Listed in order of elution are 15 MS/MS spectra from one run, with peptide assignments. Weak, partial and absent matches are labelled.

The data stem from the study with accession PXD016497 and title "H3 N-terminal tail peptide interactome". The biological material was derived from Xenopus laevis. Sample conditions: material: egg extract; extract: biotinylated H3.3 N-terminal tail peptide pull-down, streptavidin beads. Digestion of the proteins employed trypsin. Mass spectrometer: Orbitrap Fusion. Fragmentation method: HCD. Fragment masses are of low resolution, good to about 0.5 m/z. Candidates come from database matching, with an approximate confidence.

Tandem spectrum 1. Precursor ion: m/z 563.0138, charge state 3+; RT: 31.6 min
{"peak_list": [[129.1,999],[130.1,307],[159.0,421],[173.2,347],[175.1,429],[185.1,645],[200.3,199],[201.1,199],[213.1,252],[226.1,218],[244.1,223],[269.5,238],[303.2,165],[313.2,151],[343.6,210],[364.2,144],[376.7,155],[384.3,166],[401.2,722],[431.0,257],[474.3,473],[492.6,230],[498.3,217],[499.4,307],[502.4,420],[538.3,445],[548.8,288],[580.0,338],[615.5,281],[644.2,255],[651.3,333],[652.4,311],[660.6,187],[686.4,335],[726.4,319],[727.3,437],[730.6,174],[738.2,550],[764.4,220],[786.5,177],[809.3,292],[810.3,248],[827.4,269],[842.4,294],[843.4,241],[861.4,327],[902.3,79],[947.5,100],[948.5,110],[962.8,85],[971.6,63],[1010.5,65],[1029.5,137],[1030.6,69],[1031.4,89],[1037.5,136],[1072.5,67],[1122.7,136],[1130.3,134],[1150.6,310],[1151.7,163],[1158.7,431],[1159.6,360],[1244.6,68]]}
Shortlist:
1. IVSTKPLYVALAQRK - confident
Modifications: none | Calculated mass: 1686.0192 Da | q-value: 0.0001 | Precursor neutral mass: 1686.020 Da
Explained peaks: 129.1 -> y1-H2O, 185.1 -> a2, 213.1 -> b2, 303.2 -> y2, 401.2 -> b4, 502.4 -> y4, 580.0 -> y10²⁺, 615.5 -> y5, 644.2 -> y11²⁺, 686.4 -> y6, 738.2 -> y13²⁺, 902.3 -> b8, 948.5 -> y8, 1072.5 -> b10, 1158.7 -> y10, 1159.6 -> y10 13C

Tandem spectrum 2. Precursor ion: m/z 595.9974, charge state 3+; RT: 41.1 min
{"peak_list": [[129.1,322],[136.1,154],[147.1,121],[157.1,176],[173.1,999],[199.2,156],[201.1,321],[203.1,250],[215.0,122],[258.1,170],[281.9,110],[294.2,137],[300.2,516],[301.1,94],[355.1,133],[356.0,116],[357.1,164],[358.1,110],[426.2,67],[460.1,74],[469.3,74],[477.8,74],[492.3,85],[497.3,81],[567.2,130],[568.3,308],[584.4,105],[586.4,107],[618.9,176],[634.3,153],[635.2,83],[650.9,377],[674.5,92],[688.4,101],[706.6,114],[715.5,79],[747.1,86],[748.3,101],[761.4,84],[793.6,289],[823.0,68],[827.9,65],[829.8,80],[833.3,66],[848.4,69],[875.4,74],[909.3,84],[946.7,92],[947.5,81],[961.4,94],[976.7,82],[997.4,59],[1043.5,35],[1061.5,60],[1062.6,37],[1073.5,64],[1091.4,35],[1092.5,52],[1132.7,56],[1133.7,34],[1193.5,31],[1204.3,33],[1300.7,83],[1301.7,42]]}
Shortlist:
1. TVGVEPAADGKGVIVVM[Oxidation]K - confident
Modifications: oxidation on M17 | Calculated mass: 1784.9706 Da | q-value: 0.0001 | Precursor neutral mass: 1784.970 Da
Explained peaks: 129.1 -> y1-H2O, 147.1 -> y1, 173.1 -> a2, 201.1 -> b2, 258.1 -> b3, 294.2 -> y2, 357.1 -> b4, 492.3 -> y4, 567.2 -> y11²⁺, 650.9 -> y13²⁺, 688.4 -> b15-H2O²⁺, 706.6 -> y14-H2O²⁺, 715.5 -> y14²⁺, 747.1 -> b16²⁺, 761.4 -> y7, 793.6 -> y16²⁺, 946.7 -> y9, 1043.5 -> y10-H2O, 1061.5 -> y10, 1062.6 -> y10 13C, 1132.7 -> y11, 1133.7 -> y11 13C, 1300.7 -> y13, 1301.7 -> y13 13C

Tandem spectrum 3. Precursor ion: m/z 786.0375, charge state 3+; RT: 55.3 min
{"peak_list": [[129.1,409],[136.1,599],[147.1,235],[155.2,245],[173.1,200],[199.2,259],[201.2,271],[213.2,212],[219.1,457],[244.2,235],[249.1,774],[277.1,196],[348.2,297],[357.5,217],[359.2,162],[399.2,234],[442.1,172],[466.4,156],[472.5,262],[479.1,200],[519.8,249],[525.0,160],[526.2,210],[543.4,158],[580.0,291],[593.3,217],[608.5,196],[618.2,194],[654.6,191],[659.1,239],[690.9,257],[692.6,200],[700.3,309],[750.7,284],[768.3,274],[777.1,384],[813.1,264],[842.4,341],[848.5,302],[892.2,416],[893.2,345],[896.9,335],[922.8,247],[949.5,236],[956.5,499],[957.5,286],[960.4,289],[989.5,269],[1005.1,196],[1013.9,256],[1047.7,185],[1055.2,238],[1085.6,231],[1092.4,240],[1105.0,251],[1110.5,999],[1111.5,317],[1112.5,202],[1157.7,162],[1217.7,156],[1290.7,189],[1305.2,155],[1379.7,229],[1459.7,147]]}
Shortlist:
1. MVDNGEAM[Oxidation]IYMEPEKQVISR - leaning
2. M[Oxidation]VDNGEAMIYMEPEKQVISR - doubtful
3. MVDNGEAMIYM[Oxidation]EPEKQVISR - doubtful
Same sequence; the site is what is uncertain.
Precursor neutral mass: 2355.091 Da
Explained peaks (first sequence): 136.1 -> Y immonium, 213.2 -> b2-H2O, 244.2 -> y2-H2O, 442.1 -> b4-H2O, 543.4 -> y9²⁺, 618.2 -> a6, 690.9 -> y11²⁺, 700.3 -> b7-NH3 or b12²⁺, 949.5 -> y16²⁺ or a9, 956.5 -> y8, 957.5 -> y8 13C, 960.4 -> b9-NH3, 1085.6 -> y9, 1379.7 -> y11

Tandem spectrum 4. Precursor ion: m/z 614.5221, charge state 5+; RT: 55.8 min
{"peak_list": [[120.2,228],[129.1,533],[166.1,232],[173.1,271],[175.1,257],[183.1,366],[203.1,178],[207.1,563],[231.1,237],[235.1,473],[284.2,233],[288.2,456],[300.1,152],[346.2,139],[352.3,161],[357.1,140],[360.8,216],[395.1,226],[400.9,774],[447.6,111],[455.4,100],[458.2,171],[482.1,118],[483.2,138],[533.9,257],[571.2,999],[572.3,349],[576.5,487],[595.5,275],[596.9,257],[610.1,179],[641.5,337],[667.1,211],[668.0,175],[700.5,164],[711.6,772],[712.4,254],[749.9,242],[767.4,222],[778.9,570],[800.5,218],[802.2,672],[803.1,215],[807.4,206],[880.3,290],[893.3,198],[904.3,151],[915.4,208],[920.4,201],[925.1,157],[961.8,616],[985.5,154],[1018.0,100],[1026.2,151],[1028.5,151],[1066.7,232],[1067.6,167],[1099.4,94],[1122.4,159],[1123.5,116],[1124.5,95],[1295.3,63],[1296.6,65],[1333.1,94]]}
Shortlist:
1. EATESFASNPIHYRPVAVALDTKGPEIR - confident
Modifications: none | Calculated mass: 3067.5727 Da | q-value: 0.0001 | Precursor neutral mass: 3067.574 Da
Explained peaks: 120.2 -> F immonium, 173.1 -> a2, 175.1 -> y1, 183.1 -> b2-H2O, 284.2 -> b3-H2O, 288.2 -> y2, 400.9 -> y7²⁺, 458.2 -> y8²⁺, 571.2 -> y5, 572.3 -> y5 13C, 641.5 -> y17³⁺, 711.6 -> y19³⁺, 778.9 -> y21³⁺, 800.5 -> y7, 802.2 -> y22³⁺ or b14²⁺, 880.3 -> y24³⁺, 893.3 -> y16²⁺, 915.4 -> y8, 920.4 -> b9-NH3, 961.8 -> y17²⁺, 985.5 -> b18²⁺, 1018.0 -> y18²⁺, 1028.5 -> y9, 1066.7 -> y19²⁺, 1099.4 -> y10

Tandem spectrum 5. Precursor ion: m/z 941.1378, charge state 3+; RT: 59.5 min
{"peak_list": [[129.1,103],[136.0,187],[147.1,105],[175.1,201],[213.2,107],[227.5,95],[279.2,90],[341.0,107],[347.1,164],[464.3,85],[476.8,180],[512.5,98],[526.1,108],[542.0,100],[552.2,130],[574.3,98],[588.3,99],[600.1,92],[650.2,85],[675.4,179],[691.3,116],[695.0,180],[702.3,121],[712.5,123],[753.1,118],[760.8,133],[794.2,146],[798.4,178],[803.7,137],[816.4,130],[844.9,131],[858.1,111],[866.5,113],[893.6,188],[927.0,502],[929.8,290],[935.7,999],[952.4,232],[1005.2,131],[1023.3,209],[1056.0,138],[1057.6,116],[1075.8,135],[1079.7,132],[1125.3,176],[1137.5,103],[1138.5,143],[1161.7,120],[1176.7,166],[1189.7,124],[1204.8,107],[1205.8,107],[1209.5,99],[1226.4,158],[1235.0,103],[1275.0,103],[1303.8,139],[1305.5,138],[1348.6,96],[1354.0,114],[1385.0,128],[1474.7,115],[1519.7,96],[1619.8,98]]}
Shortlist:
1. TNRLAELEEFVNGPNNAHIQQVGDR - confident
Modifications: none | Calculated mass: 2820.3903 Da | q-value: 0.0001 | Precursor neutral mass: 2820.392 Da
Explained peaks: 175.1 -> y1, 347.1 -> y3, 464.3 -> b8²⁺, 476.8 -> y8²⁺, 512.5 -> y9²⁺, 574.3 -> y5, 702.3 -> y6, 760.8 -> y14²⁺, 798.4 -> b7, 844.9 -> b23³⁺, 952.4 -> y8, 1137.5 -> y10, 1303.8 -> y23²⁺, 1348.6 -> y12, 1519.7 -> y14

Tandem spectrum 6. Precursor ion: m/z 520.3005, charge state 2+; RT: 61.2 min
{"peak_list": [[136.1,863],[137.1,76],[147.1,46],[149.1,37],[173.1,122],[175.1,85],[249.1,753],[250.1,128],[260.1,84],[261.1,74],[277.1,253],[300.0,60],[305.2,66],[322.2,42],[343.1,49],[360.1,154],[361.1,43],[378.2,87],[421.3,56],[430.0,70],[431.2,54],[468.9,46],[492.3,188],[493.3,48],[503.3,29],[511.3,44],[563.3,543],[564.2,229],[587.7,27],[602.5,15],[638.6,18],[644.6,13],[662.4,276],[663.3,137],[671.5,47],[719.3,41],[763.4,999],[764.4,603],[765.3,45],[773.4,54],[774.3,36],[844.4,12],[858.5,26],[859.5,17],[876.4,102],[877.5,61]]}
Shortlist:
1. YLTVAAVFR - confident
Modifications: none | Calculated mass: 1038.5862 Da | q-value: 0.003 | Precursor neutral mass: 1038.586 Da
Explained peaks: 175.1 -> y1, 249.1 -> a2, 260.1 -> b2-NH3, 277.1 -> b2, 305.2 -> y2-NH3, 322.2 -> y2, 360.1 -> b3-H2O, 378.2 -> b3, 421.3 -> y3, 492.3 -> y4, 493.3 -> y4 13C, 511.3 -> prec-H2O²⁺, 563.3 -> y5, 564.2 -> y5 13C, 662.4 -> y6, 663.3 -> y6 13C, 763.4 -> y7, 764.4 -> y7 13C, 858.5 -> y8-H2O, 876.4 -> y8, 877.5 -> y8 13C

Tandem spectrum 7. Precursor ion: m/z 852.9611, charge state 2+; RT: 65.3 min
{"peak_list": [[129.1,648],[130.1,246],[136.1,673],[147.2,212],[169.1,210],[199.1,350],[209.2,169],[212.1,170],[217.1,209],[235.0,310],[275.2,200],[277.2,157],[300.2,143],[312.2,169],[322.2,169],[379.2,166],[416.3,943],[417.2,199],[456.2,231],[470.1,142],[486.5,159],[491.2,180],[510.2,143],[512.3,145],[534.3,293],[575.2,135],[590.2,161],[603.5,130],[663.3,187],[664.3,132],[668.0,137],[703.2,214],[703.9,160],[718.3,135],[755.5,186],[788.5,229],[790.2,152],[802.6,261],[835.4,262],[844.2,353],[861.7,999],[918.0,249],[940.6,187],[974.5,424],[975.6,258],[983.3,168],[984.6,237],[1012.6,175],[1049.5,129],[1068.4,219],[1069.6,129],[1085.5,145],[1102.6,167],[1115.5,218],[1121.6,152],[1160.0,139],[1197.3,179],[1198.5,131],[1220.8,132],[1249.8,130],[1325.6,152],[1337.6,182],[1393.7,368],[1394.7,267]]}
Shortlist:
1. TPIGSFQGTLSSLPATK - confident
Modifications: none | Calculated mass: 1703.9094 Da | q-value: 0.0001 | Precursor neutral mass: 1703.908 Da
Explained peaks: 129.1 -> y1-H2O, 147.2 -> y1, 199.1 -> b2, 312.2 -> b3, 416.3 -> y4, 417.2 -> y4 13C, 456.2 -> b5, 512.3 -> y5-NH3, 788.5 -> b8, 802.6 -> y16²⁺, 844.2 -> prec-H2O²⁺, 974.5 -> y10, 975.6 -> y10 13C, 984.6 -> b10-H2O, 1085.5 -> y11-NH3, 1102.6 -> y11, 1249.8 -> y12, 1393.7 -> y14, 1394.7 -> y14 13C

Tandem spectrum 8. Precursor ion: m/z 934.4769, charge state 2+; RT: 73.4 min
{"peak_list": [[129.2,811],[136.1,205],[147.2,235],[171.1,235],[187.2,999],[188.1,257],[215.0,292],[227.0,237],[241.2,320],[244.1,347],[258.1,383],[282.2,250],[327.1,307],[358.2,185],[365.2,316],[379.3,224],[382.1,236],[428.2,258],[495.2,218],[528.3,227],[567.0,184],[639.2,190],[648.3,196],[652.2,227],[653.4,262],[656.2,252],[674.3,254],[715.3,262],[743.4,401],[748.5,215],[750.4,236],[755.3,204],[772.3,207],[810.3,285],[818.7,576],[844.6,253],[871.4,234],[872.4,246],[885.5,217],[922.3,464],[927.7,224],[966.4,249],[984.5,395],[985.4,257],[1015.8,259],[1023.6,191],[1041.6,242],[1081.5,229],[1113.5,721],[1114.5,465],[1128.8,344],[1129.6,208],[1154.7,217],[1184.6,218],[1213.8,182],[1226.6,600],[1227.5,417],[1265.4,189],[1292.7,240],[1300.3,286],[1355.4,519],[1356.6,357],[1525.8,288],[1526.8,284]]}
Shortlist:
1. TIQGLEIELQSQYSMK - confident
Modifications: none | Calculated mass: 1866.9397 Da | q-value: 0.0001 | Precursor neutral mass: 1866.939 Da
Explained peaks: 136.1 -> Y immonium, 147.2 -> y1, 187.2 -> a2, 215.0 -> b2, 365.2 -> y3, 382.1 -> b4-H2O, 528.3 -> y4, 639.2 -> y5-NH3, 656.2 -> y5, 743.4 -> y6, 755.3 -> b7, 871.4 -> y7, 984.5 -> y8, 985.4 -> y8 13C, 1113.5 -> y9, 1114.5 -> y9 13C, 1184.6 -> a11, 1226.6 -> y10, 1227.5 -> y10 13C, 1355.4 -> y11, 1356.6 -> y11 13C, 1525.8 -> y13, 1526.8 -> y13 13C

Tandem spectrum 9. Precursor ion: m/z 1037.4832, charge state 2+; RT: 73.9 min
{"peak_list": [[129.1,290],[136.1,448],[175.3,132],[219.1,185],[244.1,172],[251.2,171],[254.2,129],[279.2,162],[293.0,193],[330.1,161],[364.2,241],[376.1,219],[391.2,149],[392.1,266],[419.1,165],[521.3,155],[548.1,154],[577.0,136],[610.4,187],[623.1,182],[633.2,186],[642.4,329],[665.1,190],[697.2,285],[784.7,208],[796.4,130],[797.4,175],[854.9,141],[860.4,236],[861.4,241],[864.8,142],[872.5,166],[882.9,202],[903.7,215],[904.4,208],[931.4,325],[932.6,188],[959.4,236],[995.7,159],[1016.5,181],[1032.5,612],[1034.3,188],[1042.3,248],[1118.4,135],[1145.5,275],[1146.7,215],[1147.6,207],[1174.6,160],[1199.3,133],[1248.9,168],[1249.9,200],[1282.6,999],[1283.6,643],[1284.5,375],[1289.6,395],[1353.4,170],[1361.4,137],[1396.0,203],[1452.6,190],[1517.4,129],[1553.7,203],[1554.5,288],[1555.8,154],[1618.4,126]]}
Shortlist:
1. SMEAEMIHLQEELAASER - confident
Modifications: none | Calculated mass: 2072.9507 Da | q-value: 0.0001 | Precursor neutral mass: 2072.952 Da
Explained peaks: 175.3 -> y1, 219.1 -> b2, 330.1 -> b3-H2O, 391.2 -> y3, 419.1 -> b4, 548.1 -> b5, 904.4 -> y8, 1032.5 -> y9, 1042.3 -> b9, 1145.5 -> y10, 1146.7 -> y10 13C, 1282.6 -> y11, 1283.6 -> y11 13C

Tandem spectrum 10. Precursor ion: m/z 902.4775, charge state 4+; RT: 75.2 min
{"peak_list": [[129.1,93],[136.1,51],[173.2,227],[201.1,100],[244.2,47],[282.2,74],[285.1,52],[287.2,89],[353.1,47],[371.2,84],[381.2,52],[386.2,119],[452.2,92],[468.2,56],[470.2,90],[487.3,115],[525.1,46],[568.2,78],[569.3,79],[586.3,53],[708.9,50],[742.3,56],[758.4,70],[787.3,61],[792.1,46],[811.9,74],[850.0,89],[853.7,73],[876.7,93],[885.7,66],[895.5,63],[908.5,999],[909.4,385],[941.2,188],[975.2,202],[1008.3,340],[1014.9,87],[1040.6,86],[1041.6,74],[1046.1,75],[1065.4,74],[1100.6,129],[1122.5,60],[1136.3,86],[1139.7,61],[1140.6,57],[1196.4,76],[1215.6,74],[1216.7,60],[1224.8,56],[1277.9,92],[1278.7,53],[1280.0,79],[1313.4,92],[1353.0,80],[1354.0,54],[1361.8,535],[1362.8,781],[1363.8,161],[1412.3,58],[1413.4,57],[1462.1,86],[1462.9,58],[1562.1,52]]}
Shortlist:
1. TVTNAVVTVPAYFNDSQRQATKDAGTISGLNVLR - fairly confident
Modifications: none | Calculated mass: 3605.8802 Da | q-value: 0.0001 | Precursor neutral mass: 3605.881 Da
Explained peaks: 136.1 -> Y immonium, 173.2 -> a2, 201.1 -> b2, 470.2 -> b5-NH3, 487.3 -> b5, 568.2 -> b6-H2O, 569.3 -> b6-NH3, 586.3 -> b6, 885.7 -> b9, 895.5 -> b17-H2O²⁺, 908.5 -> y25³⁺, 941.2 -> y26³⁺, 975.2 -> y27³⁺, 1008.3 -> y19²⁺, 1065.4 -> y20²⁺, 1100.6 -> y11, 1122.5 -> y21²⁺, 1136.3 -> y32³⁺, 1215.6 -> y12, 1277.9 -> y23²⁺, 1313.4 -> y24²⁺, 1361.8 -> y25²⁺, 1462.1 -> y27²⁺

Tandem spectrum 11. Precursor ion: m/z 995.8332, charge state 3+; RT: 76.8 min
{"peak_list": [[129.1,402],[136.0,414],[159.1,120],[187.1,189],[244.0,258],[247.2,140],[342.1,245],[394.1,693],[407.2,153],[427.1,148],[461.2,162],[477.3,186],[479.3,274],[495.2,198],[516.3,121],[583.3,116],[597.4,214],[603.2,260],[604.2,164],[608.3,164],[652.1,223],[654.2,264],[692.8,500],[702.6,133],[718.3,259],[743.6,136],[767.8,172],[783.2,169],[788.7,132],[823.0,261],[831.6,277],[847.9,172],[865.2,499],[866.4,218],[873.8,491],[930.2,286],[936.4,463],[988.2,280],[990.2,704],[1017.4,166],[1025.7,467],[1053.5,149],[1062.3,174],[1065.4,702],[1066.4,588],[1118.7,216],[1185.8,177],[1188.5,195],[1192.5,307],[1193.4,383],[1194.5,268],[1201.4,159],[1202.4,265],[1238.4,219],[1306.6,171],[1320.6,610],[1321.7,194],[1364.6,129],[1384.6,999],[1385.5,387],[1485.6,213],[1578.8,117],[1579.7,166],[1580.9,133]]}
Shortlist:
1. TLFVRGLSEDTTEETLKEAFDGSVNAR - fairly confident
Modifications: none | Calculated mass: 2984.4727 Da | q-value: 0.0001 | Precursor neutral mass: 2984.478 Da
Explained peaks: 187.1 -> a2, 342.1 -> y3-H2O, 394.1 -> b7²⁺, 461.2 -> b4, 597.4 -> y11²⁺, 603.2 -> y6, 718.3 -> y7, 865.2 -> y8, 866.4 -> y8 13C, 936.4 -> y9, 1025.7 -> b18²⁺, 1065.4 -> y10, 1066.4 -> y10 13C, 1192.5 -> b21²⁺, 1193.4 -> y11, 1194.5 -> y11 13C, 1306.6 -> y12, 1320.6 -> b12, 1321.7 -> b12 13C, 1578.8 -> b14

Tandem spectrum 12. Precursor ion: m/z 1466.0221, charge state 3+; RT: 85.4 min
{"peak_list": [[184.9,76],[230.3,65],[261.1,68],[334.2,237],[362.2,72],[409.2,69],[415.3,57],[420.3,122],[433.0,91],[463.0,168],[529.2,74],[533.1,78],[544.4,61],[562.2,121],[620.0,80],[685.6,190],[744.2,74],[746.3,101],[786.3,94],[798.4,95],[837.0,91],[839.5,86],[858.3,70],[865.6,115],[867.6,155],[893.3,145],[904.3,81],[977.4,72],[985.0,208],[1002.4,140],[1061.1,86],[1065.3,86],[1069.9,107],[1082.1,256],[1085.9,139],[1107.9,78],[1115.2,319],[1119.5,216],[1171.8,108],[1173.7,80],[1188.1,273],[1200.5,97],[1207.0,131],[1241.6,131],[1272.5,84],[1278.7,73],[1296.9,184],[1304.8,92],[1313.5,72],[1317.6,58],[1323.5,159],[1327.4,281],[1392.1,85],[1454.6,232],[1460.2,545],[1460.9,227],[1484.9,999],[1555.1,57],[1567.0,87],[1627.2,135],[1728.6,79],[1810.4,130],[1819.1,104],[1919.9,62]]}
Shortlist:
1. FWEVISDEHGIDPTGAYHGDSDLQLERINVYYNEATGGK - fairly confident
Modifications: none | Calculated mass: 4395.0356 Da | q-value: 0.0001 | Precursor neutral mass: 4395.044 Da
Explained peaks: 261.1 -> y3, 334.2 -> b2, 362.2 -> y4, 415.3 -> y5-H2O, 420.3 -> y8²⁺, 433.0 -> y5, 463.0 -> b3, 562.2 -> b4 or y6, 839.5 -> y8, 1002.4 -> y9, 1085.9 -> y19²⁺, 1171.8 -> y21²⁺, 1200.5 -> b10, 1241.6 -> y34³⁺, 1313.5 -> b11, 1392.1 -> b25²⁺, 1460.2 -> prec-H2O³⁺, 1484.9 -> y27²⁺ or y13, 1627.2 -> y30²⁺

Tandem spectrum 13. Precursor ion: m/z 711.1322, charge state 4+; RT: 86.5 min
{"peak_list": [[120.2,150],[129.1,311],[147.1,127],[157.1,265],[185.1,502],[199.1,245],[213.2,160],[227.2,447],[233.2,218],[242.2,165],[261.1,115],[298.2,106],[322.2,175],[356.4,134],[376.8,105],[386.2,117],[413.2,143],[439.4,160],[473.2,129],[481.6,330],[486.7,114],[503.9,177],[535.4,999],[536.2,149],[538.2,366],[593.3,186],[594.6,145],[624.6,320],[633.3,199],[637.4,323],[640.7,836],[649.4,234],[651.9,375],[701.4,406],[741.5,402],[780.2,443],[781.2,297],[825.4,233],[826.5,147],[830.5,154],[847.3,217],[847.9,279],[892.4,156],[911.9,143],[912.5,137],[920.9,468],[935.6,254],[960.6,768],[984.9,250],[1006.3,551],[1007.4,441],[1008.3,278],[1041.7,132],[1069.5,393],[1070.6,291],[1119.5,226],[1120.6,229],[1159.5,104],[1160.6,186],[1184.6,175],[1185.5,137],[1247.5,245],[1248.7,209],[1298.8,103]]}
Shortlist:
1. AFREEFPELQIAILDPEELKSPAAK - confident
Modifications: none | Calculated mass: 2840.4960 Da | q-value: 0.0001 | Precursor neutral mass: 2840.500 Da
Explained peaks: 120.2 -> F immonium, 129.1 -> y1-H2O, 147.1 -> y1, 386.2 -> y4, 439.4 -> b7²⁺, 473.2 -> y5, 486.7 -> y9²⁺, 503.9 -> b8²⁺ or b4, 535.4 -> y10²⁺, 624.6 -> b10²⁺, 633.3 -> b5, 649.4 -> y12²⁺, 741.5 -> y14²⁺, 780.2 -> b6 or y21³⁺, 825.4 -> y8-H2O, 826.5 -> y8-H2O 13C, 935.6 -> b16²⁺, 1006.3 -> b8, 1007.4 -> b8 13C, 1069.5 -> y10, 1070.6 -> y10 13C, 1119.5 -> b9, 1184.6 -> y11, 1185.5 -> y11 13C, 1247.5 -> b10, 1248.7 -> b10 13C

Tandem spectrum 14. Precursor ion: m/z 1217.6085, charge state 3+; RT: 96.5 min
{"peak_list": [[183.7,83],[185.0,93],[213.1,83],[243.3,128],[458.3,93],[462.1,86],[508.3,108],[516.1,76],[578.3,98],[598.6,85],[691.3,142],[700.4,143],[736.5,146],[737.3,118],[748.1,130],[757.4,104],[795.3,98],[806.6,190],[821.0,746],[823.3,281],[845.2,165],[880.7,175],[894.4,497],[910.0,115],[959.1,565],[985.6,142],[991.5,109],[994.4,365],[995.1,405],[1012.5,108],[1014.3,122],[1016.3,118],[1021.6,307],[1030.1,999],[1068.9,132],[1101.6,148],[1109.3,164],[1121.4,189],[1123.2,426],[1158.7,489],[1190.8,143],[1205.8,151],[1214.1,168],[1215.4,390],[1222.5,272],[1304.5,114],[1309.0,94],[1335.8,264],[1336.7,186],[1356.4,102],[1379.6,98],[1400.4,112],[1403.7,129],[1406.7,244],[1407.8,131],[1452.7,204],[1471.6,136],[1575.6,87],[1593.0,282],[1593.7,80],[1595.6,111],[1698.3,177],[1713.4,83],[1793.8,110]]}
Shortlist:
1. LVEFLSRHDNSTLQFEAAWALTNIASGTSDQTK - fairly confident
Modifications: none | Calculated mass: 3649.8013 Da | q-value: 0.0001 | Precursor neutral mass: 3649.804 Da
Explained peaks: 185.0 -> a2, 213.1 -> b2, 578.3 -> y5, 700.4 -> b12²⁺, 736.5 -> y7, 821.0 -> b14²⁺, 823.3 -> y8, 894.4 -> y9, 959.1 -> b16²⁺, 985.6 -> b17-H2O²⁺ or b27-H2O³⁺, 994.4 -> b17²⁺, 1030.1 -> b18²⁺, 1121.4 -> y11, 1123.2 -> b19²⁺, 1158.7 -> b20²⁺, 1215.4 -> b21²⁺, 1222.5 -> y12, 1335.8 -> y13, 1336.7 -> y13 13C, 1379.6 -> b24²⁺, 1403.7 -> y26²⁺, 1406.7 -> y14, 1407.8 -> y14 13C, 1593.0 -> y15

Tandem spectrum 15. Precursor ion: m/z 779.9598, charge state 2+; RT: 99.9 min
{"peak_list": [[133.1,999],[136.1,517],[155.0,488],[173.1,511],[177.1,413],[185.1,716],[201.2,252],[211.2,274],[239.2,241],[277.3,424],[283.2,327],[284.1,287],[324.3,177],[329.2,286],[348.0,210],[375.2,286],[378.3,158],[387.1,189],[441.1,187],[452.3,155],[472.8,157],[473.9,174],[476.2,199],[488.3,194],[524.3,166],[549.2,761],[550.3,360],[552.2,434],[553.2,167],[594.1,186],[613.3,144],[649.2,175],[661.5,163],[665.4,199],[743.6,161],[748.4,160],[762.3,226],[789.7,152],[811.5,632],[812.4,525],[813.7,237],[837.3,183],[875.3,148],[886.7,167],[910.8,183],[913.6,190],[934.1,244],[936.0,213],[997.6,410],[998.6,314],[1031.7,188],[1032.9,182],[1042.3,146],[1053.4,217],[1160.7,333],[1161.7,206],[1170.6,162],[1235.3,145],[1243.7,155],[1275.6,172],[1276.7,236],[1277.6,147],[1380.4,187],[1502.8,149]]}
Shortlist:
1. LAVDYSVPLIIDIK - confident
Modifications: none | Calculated mass: 1557.9018 Da | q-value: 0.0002 | Precursor neutral mass: 1557.905 Da
Explained peaks: 136.1 -> Y immonium, 185.1 -> b2, 284.1 -> b3, 375.2 -> y3, 488.3 -> y4, 649.2 -> b6, 748.4 -> b7, 811.5 -> y7, 997.6 -> y9, 998.6 -> y9 13C, 1160.7 -> y10, 1161.7 -> y10 13C, 1275.6 -> y11